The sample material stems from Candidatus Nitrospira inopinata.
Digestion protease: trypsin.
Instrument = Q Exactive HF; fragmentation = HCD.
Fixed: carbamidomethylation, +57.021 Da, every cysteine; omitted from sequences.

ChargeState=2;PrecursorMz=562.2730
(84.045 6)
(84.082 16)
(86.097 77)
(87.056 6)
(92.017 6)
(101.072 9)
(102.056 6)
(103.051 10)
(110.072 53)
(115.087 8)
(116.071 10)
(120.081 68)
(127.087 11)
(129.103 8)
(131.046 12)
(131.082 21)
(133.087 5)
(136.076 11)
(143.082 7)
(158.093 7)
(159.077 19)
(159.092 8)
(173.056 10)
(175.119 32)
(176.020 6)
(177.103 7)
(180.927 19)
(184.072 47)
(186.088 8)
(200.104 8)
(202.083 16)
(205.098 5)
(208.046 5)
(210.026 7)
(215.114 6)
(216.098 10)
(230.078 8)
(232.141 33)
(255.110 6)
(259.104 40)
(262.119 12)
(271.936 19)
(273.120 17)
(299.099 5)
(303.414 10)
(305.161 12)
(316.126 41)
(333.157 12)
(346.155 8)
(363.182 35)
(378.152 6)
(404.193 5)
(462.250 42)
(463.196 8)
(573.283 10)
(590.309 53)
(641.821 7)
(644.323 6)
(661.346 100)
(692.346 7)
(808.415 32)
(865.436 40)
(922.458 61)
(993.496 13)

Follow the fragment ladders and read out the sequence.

In neutral form, the 2+ precursor at m/z 562.2730 has a mass of 1122.531 Da.

Beginning at water plus a proton (19.018), read the y ions from the C-terminus:
y1 175.119: +156.101 = R
y2 232.141: +57.022 = G
y3 363.182: +131.041 = M
y4 462.250: +99.068 = V
y5 590.309: +128.059 = Q
y6 661.346: +71.037 = A
y7 808.415: +147.069 = F
y8 865.436: +57.021 = G
y9 922.458: +57.022 = G
y10 993.496: +71.038 = A
Spacing between the final y ion and MH+: 130.04 = S with the terminal +43.01

The b ladder begins at 1.007 (a proton) and is read from the N-terminus:
b1 131.046: +130.039 = S with the terminal +43.01
b2 202.083: +71.037 = A
b3 259.104: +57.021 = G
b4 316.126: +57.022 = G
b5 463.196: +147.070 = F

The match is the peptide [Carbamyl]-SAGGFAQVMGR. Its calculated mass is 1122.524 Da.

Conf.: 90%
Peak labels: y6 = 661.35, imm(F) = 120.08, y9 = 922.46, y5 = 590.31, b2-H2O = 184.07, y4 = 462.25, b4 = 316.13, y8 = 865.44, b3 = 259.10, y3 = 363.18, y2 = 232.14, y1 = 175.12, y7 = 808.42, b2 = 202.08, y10 = 993.50, b1 = 131.05, internal-GGF = 262.12, internal-AGGF = 333.16, y5-NH3 = 573.28, a1 = 103.05, imm(Q) = 101.07, internal-AGG = 186.09, internal-AQ = 200.10, b5 = 463.20, y3-NH3 = 346.16, y1-NH3 = 158.09, internal-GF-CO = 177.10, imm(Q-NH3) = 84.05, y2-NH3 = 215.11, y6-NH3 = 644.32, internal-GFAQ = 404.19, internal-GF = 205.10